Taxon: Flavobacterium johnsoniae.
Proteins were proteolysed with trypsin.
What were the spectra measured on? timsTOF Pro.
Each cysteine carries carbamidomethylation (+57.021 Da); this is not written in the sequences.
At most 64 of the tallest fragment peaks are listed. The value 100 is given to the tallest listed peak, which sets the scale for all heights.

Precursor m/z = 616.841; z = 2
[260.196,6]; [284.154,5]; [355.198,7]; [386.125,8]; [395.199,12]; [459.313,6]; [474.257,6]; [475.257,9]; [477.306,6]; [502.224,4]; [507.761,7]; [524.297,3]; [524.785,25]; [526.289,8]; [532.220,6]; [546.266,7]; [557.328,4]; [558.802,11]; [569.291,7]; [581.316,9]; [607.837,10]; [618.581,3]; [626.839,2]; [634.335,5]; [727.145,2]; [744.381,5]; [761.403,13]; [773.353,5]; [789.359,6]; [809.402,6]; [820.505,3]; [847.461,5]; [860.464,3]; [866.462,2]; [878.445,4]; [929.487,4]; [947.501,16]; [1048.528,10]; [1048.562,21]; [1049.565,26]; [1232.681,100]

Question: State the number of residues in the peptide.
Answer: A total of 11 residues.

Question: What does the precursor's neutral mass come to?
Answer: From (m/z − 1.00728) × 2 we get 1231.667 Da.

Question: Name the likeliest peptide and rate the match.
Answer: AITSVDEKEIK - 99%

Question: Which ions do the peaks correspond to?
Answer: 260.196 (y2), 761.403 (y6), 860.464 (y7), 947.501 (y8), 474.257 (y8²⁺), 1048.562 (y9), 524.785 (y9²⁺), 581.316 (y10²⁺), 744.381 (y6-NH3), 929.487 (y8-H2O), 355.198 (b4-H2O), 569.291 (b6-H2O), 607.837 (precursor-H2O²⁺), 1049.565 (y9 iso1)

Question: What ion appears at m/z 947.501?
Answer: m/z 947.501, ion y8, the last 8 residues (SVDEKEIK), charge 1+.

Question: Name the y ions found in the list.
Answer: y2, y6, y7, y8, y9 and y10.

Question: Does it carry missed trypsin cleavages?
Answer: 1: after K8.